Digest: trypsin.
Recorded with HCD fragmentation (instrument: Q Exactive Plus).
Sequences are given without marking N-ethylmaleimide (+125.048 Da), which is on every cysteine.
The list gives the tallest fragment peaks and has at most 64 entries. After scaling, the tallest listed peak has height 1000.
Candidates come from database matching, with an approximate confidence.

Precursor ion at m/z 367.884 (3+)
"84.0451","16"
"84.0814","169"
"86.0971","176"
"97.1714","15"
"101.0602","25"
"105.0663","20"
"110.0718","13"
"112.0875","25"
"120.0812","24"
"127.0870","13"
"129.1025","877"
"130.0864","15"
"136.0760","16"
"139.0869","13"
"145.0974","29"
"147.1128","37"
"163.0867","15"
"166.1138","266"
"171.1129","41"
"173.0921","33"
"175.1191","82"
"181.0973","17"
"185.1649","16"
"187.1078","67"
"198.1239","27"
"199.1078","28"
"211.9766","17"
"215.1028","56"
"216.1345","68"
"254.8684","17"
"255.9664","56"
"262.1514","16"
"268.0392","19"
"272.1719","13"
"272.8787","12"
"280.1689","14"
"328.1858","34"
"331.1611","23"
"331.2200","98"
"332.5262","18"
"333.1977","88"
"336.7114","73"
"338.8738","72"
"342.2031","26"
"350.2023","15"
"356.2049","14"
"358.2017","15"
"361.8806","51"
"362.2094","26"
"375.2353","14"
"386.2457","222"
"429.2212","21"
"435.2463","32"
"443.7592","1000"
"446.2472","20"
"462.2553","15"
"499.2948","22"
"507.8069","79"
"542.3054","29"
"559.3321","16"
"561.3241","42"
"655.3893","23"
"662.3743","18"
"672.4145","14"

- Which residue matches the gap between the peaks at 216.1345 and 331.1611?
  A difference of 115.0266 is observed; it matches aspartate (D), residue mass 115.0269.

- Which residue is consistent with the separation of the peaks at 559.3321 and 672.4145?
  The distance between the peaks is 113.0824, which fits the residue mass of leucine or isoleucine (L/I), 113.0841.

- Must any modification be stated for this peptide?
  Negative.

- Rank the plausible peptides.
  SKDVIIDRR
Reliability: secure, 99%

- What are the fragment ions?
  84.0814 = K-17 immonium, 86.0971 = L/I immonium, 112.0875 = R-17 immonium, 166.1138 = y2^2+, 175.1191 = y1, 187.1078 = DV-28 internal, 198.1239 = b2-18, 199.1078 = b2-17, 215.1028 = DV internal, 216.1345 = b2, 280.1689 = y4^2+, 328.1858 = DVI internal, 331.1611 = b3, 331.2200 = y2, 336.7114 = y5^2+, 338.8738 = y8^3+, 342.2031 = IID internal, 361.8806 = precursor-18^3+, 362.2094 = precursor-17^3+, 386.2457 = y6^2+, 429.2212 = y3-17, 435.2463 = y7-17^2+, 443.7592 = y7^2+, 446.2472 = y3, 499.2948 = y8-17^2+, 507.8069 = y8^2+, 542.3054 = y4-17, 559.3321 = y4, 655.3893 = y5-17, 672.4145 = y5